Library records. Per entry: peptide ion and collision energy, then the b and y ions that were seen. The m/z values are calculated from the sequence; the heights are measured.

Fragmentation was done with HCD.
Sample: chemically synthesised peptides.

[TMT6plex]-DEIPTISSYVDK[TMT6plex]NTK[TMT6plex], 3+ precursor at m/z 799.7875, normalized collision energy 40
345.197,0.30 (b_1)
376.276,0.13 (y_1)
474.240,1.00 (b_2)
474.816,0.26 (y_4 2+)
477.323,0.09 (y_2)
532.329,0.03 (y_5 2+)
581.863,0.03 (y_6 2+)
587.324,0.48 (b_3)
591.366,0.11 (y_3)
663.395,0.02 (y_7 2+)
684.377,0.03 (b_4)
706.911,0.02 (y_8 2+)
750.427,0.04 (y_9 2+)
785.424,0.13 (b_5)
806.969,0.03 (y_10 2+)
857.493,0.02 (y_11 2+)
898.508,0.05 (b_6)
906.019,0.14 (y_12 2+)
948.624,0.08 (y_4)
962.561,0.01 (y_13 2+)
985.540,0.03 (b_7)
1063.651,0.07 (y_5)
1072.572,0.02 (b_8)
1162.720,0.04 (y_6)
1235.636,0.01 (b_9)
1325.783,0.02 (y_7)
1334.704,0.03 (b_10)
1412.815,0.02 (y_8)
1449.731,0.02 (b_11)
1499.847,0.04 (y_9)
1811.031,0.02 (y_12)

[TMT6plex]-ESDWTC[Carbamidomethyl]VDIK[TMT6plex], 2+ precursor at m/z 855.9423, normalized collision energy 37
359.213,0.27 (b_1)
376.276,0.44 (y_1)
446.245,0.11 (b_2)
489.360,0.79 (y_2)
561.272,1.00 (b_3)
604.387,0.21 (y_3)
703.455,0.09 (y_4)
747.351,0.17 (b_4)
848.399,0.16 (b_5)
863.486,0.13 (y_5)
964.534,0.11 (y_6)
1008.429,0.16 (b_6)
1107.498,0.07 (b_7)
1150.613,0.15 (y_7)
1222.525,0.44 (b_8)
1265.640,0.02 (y_8)
1335.609,0.06 (b_9)
1352.672,0.06 (y_9)

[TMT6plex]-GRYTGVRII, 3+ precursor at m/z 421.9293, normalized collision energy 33
132.102,0.37 (y_1)
222.150,0.75 (b_2 2+)
245.186,0.12 (y_2)
287.192,0.10 (b_1)
303.682,0.08 (b_3 2+)
329.716,0.02 (y_6 2+)
354.206,0.08 (b_4 2+)
382.716,0.48 (b_5 2+)
411.248,0.02 (y_7 2+)
432.250,0.60 (b_6 2+)
443.293,0.04 (b_2)
489.298,0.42 (y_8 2+)
500.355,0.23 (y_4)
510.301,0.10 (b_7 2+)
557.377,1.00 (y_5)
658.425,0.35 (y_6)
821.488,0.15 (y_7)

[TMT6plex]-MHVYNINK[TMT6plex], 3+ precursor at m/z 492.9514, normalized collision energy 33
249.638,0.22 (b_2 2+)
299.173,0.24 (b_3 2+)
361.211,0.13 (b_1)
376.276,0.24 (y_1)
380.704,0.18 (b_4 2+)
437.726,0.51 (b_5 2+)
490.319,0.83 (y_2)
494.268,0.06 (b_6 2+)
498.270,1.00 (b_2)
597.338,0.47 (b_3)
603.403,0.23 (y_3)
717.446,0.24 (y_4)
760.401,0.06 (b_4)
874.444,0.09 (b_5)
880.509,0.07 (y_5)

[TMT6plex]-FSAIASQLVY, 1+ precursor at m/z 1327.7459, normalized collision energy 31
377.239,0.15 (b_1)
464.271,0.19 (b_2)
535.308,0.71 (b_3)
648.392,0.87 (b_4)
719.429,0.76 (b_5)
806.461,0.48 (b_6)
934.520,0.94 (b_7)
1047.604,1.00 (b_8)
1146.672,0.53 (b_9)

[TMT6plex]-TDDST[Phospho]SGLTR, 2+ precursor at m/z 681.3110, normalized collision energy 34
175.119,0.52 (y_1)
276.167,0.13 (y_2)
331.218,0.14 (b_1)
389.251,0.06 (y_3)
446.245,0.44 (b_2)
533.304,0.76 (y_5)
561.272,1.00 (b_3)
648.304,0.09 (b_4)
801.350,0.11 (y_7)
916.377,0.05 (y_8)

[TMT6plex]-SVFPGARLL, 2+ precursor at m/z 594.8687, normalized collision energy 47
132.102,0.05 (y_1)
245.186,0.07 (y_2)
317.202,0.76 (b_1)
401.287,0.06 (y_3)
416.271,0.99 (b_2)
472.324,0.03 (y_4)
472.779,0.08 (b_7 2+)
529.346,0.03 (y_5)
563.339,1.00 (b_3)
626.398,0.25 (y_6)
660.392,0.07 (b_4)
717.413,0.27 (b_5)
773.467,0.10 (y_7)
788.450,0.09 (b_6)
872.535,0.06 (y_8)

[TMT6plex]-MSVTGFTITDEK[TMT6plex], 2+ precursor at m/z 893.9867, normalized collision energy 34
361.211,0.44 (b_1)
376.276,0.41 (y_1)
448.243,0.45 (b_2)
505.318,1.00 (y_2)
547.311,0.42 (b_3)
620.345,0.20 (y_3)
648.359,0.30 (b_4)
705.380,0.19 (b_5)
721.393,0.33 (y_4)
834.477,0.16 (y_5)
852.449,0.24 (b_6)
935.525,0.26 (y_6)
953.496,0.20 (b_7)
1066.580,0.13 (b_8)
1082.593,0.08 (y_7)
1139.615,0.22 (y_8)
1167.628,0.06 (b_9)
1240.662,0.26 (y_9)
1282.655,0.27 (b_10)
1339.731,0.05 (y_10)
1411.698,0.06 (b_11)
1426.763,0.13 (y_11)

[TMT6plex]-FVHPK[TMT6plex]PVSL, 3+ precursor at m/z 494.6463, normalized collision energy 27
110.071,0.06 (imm(H))
219.134,0.05 (y_2)
307.187,0.13 (b_3 2+)
318.202,0.01 (y_3)
377.239,0.02 (b_1)
415.255,0.34 (y_4)
435.287,0.33 (y_6 2+)
476.307,0.16 (b_2)
503.816,0.02 (y_7 2+)
534.342,1.00 (b_5 2+)
613.366,0.27 (b_3)
632.403,0.01 (b_7 2+)
772.513,0.02 (y_5)
869.566,0.06 (y_6)

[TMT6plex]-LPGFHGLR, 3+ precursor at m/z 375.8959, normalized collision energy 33
175.119,0.27 (y_1)
241.645,0.73 (y_4 2+)
288.203,0.06 (y_2)
315.180,0.05 (y_5 2+)
343.254,0.77 (b_1)
343.690,0.03 (y_6 2+)
345.224,1.00 (y_3)
391.232,0.03 (b_5 2+)
392.217,0.14 (y_7 2+)
419.742,0.03 (b_6 2+)
440.307,0.06 (b_2)
482.283,0.42 (y_4)
497.328,0.71 (b_3)
629.352,0.05 (y_5)
644.397,0.29 (b_4)
686.373,0.07 (y_6)
783.426,0.04 (y_7)

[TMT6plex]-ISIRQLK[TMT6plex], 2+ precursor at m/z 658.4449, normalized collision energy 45
343.254,0.89 (b_1)
350.239,0.15 (b_4 2+)
376.276,0.81 (y_1)
414.269,0.06 (b_5 2+)
430.286,1.00 (b_2)
443.805,0.06 (y_5 2+)
470.811,0.06 (b_6 2+)
487.321,0.05 (y_6 2+)
489.360,0.39 (y_2)
543.370,0.38 (b_3)
617.418,0.40 (y_3)
699.471,0.49 (b_4)
773.519,0.08 (y_4)
827.530,0.14 (b_5)
886.604,0.05 (y_5)
940.614,0.13 (b_6)
973.636,0.21 (y_6)